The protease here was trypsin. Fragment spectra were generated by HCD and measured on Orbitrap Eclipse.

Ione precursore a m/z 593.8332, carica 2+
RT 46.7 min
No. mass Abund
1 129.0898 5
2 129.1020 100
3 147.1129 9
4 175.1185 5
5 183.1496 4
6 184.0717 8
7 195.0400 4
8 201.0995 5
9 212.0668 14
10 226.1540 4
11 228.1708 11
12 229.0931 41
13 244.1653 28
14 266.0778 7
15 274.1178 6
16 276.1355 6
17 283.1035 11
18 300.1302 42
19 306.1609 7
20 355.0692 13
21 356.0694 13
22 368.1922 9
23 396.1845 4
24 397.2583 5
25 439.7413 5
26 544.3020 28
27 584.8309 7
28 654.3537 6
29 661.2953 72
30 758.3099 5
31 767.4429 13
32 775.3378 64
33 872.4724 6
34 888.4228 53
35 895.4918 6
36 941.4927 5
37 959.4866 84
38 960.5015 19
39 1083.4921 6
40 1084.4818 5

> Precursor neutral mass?
Take the m/z, subtract 1.00728, multiply what remains by 2, and you get 1185.652 Da.

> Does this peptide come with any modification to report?
Nope.

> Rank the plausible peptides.
VKSDVDVSLPK
Estimated probability: 0.99
Could also be: nothing close

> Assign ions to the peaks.
129.1020 is y1-H2O, 147.1129 is y1, 226.1540 is y2-H2O, 228.1708 is b2, 244.1653 is y2, 544.3020 is y10++, 584.8309 is precursor-H2O++, 872.4724 is y8, 941.4927 is y9-H2O
Likely interfering peptide: NNALNPEEMR (2+), giving 175.1185 is y1, 229.0931 is b2, 300.1302 is b3, 306.1609 is y2, 661.2953 is y5, 775.3378 is y6, 888.4228 is y7